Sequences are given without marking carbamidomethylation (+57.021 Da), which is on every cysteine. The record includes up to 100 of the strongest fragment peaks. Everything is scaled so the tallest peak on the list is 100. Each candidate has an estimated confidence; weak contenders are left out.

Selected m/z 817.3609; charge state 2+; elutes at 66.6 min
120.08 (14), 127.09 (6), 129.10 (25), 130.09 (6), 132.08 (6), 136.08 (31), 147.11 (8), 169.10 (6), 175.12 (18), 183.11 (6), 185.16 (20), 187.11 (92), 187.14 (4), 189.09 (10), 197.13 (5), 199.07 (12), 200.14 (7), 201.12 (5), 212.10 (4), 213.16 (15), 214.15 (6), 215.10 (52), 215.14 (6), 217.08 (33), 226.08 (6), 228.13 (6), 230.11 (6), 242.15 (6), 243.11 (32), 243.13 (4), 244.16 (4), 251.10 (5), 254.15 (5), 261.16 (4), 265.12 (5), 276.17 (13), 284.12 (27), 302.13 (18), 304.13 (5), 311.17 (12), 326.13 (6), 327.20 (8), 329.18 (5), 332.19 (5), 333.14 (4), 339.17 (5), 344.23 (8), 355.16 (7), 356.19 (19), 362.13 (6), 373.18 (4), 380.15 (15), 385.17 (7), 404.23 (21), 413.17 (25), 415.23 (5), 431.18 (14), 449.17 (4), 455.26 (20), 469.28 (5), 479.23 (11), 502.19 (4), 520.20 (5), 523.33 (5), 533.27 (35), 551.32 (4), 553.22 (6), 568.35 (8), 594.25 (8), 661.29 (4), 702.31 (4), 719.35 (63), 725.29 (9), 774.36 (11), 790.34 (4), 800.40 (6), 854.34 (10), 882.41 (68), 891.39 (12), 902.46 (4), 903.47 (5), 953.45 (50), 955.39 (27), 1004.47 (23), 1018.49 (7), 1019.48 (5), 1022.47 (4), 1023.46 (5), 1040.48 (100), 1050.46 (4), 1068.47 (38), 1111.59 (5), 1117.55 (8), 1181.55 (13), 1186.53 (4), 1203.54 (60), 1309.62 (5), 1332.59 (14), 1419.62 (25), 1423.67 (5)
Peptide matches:
- DVSEYSAYWEQTR	0.99
PTMs: none | Calculated monoisotopic mass: 1632.7056 Da | Share of listed intensity explained: 58% | Bonds covered: 11 of 12 | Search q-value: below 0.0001 | Source protein: Pyruvate carboxylase (100115516, A0A7M7TEM9) | Position in protein: 848-860 | Precursor neutral mass: 1632.707 Da
Peak annotations: 175.12 [y1], 276.17 [y2], 404.23 [y3], 533.27 [y4], 719.35 [y5], 882.41 [y6], 953.45 [y7], 1040.48 [y8], 1203.54 [y9], 1332.59 [y10], 1419.62 [y11], 215.10 [b2], 302.13 [b3], 431.18 [b4], 1022.47 [y8-18], 1023.46 [y8-17], 284.12 [b3-18], 413.17 [b4-18], 187.11 [a2], 189.09 [int. SE-28], 199.07 [int. SE-18], 212.10 [int. QT-18], 217.08 [int. SE], 230.11 [int. QT], 251.10 [int. YS], 362.13 [int. SEY-18], 380.15 [int. SEY], 136.08 [imm. Y]

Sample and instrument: organism=Nasonia vitripennis. Peptides were generated by digestion with trypsin. Mass spectrometer: Q Exactive HF.